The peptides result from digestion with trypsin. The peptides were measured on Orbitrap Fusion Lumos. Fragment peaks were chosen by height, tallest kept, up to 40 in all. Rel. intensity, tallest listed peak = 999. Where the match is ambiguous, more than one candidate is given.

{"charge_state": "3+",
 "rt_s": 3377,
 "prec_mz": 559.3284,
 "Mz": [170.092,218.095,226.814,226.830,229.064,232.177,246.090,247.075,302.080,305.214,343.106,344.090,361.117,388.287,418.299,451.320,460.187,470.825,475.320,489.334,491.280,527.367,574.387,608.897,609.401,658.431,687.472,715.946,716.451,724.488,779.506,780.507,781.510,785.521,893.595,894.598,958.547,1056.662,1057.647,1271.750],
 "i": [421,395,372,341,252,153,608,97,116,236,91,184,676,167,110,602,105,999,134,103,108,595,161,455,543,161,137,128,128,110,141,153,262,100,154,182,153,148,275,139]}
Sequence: NMDVYLGK[TMTpro]K[TMTpro], confident
Elemental formula: C63[13C]14H128N14[15N]4O20S | Monoisotopic mass: 1674.9624 Da | Precursor error: +0.6 ppm | Bond coverage: 6 of 8 | Protein match: Small ribosomal subunit protein bS1 (rpsA, Q6MP05) | Position in protein: 176-184 | Precursor neutral mass: 1674.963 Da | Order taken from the database: N1-M2, G7-K8
Peak annotations: 218.095 (a2), 229.064 (b2-NH3), 246.090 (b2), 247.075 (MD internal), 305.214 (cleaved tag), 343.106 (b3-H2O), 344.090 (b3-NH3), 361.117 (b3), 451.320 (y1), 460.187 (b4), 470.825 (y3++), 527.367 (y4++), 608.897 (y5++), 609.401 (y5++ 13C), 658.431 (y6++), 715.946 (y7++), 716.451 (y7++ 13C)